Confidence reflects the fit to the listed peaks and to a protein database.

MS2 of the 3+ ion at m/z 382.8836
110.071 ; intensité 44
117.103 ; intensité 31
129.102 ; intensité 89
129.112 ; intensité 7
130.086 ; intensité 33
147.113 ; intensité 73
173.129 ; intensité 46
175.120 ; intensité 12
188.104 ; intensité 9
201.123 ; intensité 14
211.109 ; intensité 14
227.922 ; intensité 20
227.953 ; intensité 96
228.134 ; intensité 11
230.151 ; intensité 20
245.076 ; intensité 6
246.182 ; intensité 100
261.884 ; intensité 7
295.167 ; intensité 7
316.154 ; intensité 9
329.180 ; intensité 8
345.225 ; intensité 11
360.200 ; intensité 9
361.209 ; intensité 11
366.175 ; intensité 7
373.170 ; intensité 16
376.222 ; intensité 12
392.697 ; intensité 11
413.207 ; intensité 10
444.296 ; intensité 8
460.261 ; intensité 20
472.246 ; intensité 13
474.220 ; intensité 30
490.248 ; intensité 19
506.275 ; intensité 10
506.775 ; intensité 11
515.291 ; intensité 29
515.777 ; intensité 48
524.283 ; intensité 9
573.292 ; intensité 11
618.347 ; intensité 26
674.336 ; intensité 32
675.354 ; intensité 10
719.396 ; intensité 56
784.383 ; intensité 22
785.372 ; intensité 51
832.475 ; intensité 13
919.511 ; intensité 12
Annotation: {"y(2)": 246.182, "y(1)-18": 129.102, "y(1)": 147.113, "y(6)": 719.396, "y(9)-17^2": 515.777, "internal SL-28": 173.129, "y(1)-17": 130.086, "internal TKED": 474.220, "y(5)": 618.347, "internal TK": 230.151, "y(8)^2": 460.261, "y(4)": 490.248, "internal KED": 373.170, "internal SL": 201.123, "b(2)-17": 211.109, "y(7)": 832.475, "y(4)-18": 472.246, "y(8)": 919.511, "y(3)": 361.209, "b(2)": 228.134, "y(9)^2": 524.283, "y(6)^2": 360.200, "internal QSL": 329.180, "internal ED": 245.076}
Match: VQSLTKEDVK [99%]
Mods: none | Theoretical neutral mass: 1145.6292 Da | Precursor error: -0.2 ppm | Cleavages seen: 9 of 9 | Neutral mass: 1145.629 Da | Order not fixed by the main ion series: none

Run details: Species in the dataset: Mus musculus and Heterocephalus glaber. The study asks how naked mole-rat hearts handle glycogen under anoxia and whether amylase protein is present in naked mole-rat and mouse organs. Heart, liver and brain homogenates from both species were separated by SDS-PAGE, and bands in the expected amylase size ranges were excised and analysed by proteomics to verify amylase. Sample conditions: extract: in-gel tryptic digest. Proteins were digested with trypsin. Mass spectrometer Orbitrap Exploris 480, fragmentation HCD.